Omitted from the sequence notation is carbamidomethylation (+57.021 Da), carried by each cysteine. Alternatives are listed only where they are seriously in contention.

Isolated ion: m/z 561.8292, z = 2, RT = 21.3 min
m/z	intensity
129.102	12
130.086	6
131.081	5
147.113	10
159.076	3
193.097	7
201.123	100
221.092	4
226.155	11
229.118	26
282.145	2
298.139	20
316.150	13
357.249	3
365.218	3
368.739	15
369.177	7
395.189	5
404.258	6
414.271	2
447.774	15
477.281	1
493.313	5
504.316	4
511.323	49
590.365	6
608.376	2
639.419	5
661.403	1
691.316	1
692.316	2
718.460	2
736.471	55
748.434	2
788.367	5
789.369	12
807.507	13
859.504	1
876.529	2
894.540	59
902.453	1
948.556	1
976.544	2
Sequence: DISAPKPGPLK
Estimated confidence: confident
Lower-ranked matches: -
PTMs: none; Formula: C51H87N13O15; Monoisotopic mass: 1121.6445 Da; Mass error: -0.5 ppm; Cleavages seen: 9 of 10; Protein: Cytoskeleton-associated protein 5 (CKAP5, Q14008); Protein's organism: Homo sapiens
Ion assignments: 147.113 y1 +K, 357.249 y3 +PL, 414.271 y4 +G, 511.323 y5 +P, 639.419 y6 +K, 736.471 y7 +P, 368.739 y7 2+, 807.507 y8 +A, 404.258 y8 2+, 894.540 y9 +S, 447.774 y9 2+, 504.316 y10 2+ +I, 229.118 b2 +DI, 316.150 b3 +S, 976.544 b10, 129.102 y1-H2O, 130.086 y1-NH3, 876.529 y9-H2O, 298.139 b3-H2O, 369.177 b4-H2O, 201.123 a2, 948.556 a10, 131.081 internal SA-CO, 159.076 internal SA, 226.155 internal PK, 365.218 internal PGPL, 477.281 internal PKPGP, 590.365 internal PKPGPL

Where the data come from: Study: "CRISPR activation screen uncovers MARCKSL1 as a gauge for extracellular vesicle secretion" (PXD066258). Sample: Homo sapiens. The proteins were cleaved with trypsin. Fragmentation technique: HCD.